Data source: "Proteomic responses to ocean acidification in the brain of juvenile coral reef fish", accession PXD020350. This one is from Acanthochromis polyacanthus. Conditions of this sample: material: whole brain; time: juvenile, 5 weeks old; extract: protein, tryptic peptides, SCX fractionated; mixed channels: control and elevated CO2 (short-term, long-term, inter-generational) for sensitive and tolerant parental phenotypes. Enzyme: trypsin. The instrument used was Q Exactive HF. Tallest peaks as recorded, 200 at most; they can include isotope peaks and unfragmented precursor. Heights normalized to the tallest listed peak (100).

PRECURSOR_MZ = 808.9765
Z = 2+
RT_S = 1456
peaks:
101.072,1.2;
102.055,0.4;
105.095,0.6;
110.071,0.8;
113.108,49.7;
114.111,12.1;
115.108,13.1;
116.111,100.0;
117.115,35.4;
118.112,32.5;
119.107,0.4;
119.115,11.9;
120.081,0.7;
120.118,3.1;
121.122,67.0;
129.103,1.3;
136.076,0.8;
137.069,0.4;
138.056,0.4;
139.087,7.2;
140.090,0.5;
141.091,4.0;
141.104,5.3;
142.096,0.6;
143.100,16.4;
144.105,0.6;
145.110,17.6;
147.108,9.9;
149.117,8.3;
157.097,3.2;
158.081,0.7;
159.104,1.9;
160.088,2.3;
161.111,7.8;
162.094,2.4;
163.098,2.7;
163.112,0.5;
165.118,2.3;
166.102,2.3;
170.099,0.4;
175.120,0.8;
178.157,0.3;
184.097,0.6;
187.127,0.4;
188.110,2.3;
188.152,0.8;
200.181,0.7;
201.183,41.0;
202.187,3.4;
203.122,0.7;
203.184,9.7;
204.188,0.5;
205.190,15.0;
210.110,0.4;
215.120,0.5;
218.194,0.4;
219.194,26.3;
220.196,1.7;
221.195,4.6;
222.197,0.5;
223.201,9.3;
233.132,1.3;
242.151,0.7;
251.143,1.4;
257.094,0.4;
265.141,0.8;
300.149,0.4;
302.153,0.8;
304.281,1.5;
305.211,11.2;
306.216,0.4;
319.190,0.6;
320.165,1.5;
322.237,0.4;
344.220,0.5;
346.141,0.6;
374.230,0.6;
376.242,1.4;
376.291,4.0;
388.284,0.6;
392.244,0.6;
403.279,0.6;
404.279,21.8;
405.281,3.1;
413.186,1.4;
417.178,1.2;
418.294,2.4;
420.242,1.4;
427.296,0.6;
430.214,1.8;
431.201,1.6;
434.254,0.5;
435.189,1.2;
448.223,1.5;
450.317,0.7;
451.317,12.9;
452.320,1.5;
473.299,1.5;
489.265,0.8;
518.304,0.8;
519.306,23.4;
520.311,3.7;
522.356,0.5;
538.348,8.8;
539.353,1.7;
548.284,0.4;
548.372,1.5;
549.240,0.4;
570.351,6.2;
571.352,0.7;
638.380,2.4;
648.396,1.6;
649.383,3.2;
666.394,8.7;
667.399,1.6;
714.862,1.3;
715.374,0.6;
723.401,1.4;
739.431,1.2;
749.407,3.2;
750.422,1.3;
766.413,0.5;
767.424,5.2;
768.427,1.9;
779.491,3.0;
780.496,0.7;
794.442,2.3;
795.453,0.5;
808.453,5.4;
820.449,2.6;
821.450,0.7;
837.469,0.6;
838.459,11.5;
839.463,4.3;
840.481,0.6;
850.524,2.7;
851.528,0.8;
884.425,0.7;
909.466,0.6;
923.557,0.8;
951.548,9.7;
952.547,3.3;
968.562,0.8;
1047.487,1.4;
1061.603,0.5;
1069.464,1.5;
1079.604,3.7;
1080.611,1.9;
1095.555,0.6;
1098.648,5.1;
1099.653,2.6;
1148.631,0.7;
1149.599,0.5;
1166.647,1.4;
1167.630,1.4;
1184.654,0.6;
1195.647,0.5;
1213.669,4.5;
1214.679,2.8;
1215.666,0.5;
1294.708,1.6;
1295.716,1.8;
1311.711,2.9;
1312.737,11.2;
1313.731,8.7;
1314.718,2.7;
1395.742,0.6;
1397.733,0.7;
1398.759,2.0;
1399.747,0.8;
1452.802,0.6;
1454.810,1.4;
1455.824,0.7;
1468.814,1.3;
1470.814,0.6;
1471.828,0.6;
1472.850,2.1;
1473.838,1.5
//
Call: [iTRAQ8plex]-VDFTAIQSK[iTRAQ8plex] (very strong, 99%)
Modifications: an iTRAQ 8-plex tag on the N-terminus and an iTRAQ 8-plex tag on K9; Mass error: -0.6 ppm; Intensity explained: 61%; Neutral mass: 1615.938 Da; Order not shown by the fragments: F3-T4
Annotated peaks:
Imm-Q: 101.072
reporter ion: 113.108
reporter ion: 114.111
reporter ion: 115.108
reporter ion: 116.111
reporter ion: 117.115
reporter ion: 118.112
reporter ion: 119.107
reporter ion: 119.115
reporter ion: 120.118
reporter ion: 121.122
tag ion: 305.211
tag ion iso1: 306.216
a(1): 376.291
b(1): 404.279
b(1) iso1: 405.281
internal-DFTA: 435.189
y(1): 451.317
y(1) iso1: 452.320
b(2): 519.306
b(2) iso1: 520.311
y(2): 538.348
y(2) iso1: 539.353
a(3): 638.380
y(3)-H2O: 648.396
y(3)-NH3: 649.383
y(3): 666.394
y(3) iso1: 667.399
a(4): 739.431
b(4)-H2O: 749.407
b(4): 767.424
b(4) iso1: 768.427
y(4): 779.491
y(4) iso1: 780.496
b(5)-H2O: 820.449
b(5)-H2O iso1: 821.450
b(5): 838.459
b(5) iso1: 839.463
y(5): 850.524
y(5) iso1: 851.528
b(6): 951.548
b(6) iso1: 952.547
b(7)-H2O: 1061.603
b(7): 1079.604
b(7) iso1: 1080.611
y(7): 1098.648
y(7) iso1: 1099.653
b(8)-H2O: 1148.631
b(8)-NH3: 1149.599
b(8): 1166.647
y(8)-H2O: 1195.647
y(8): 1213.669
y(8) iso1: 1214.679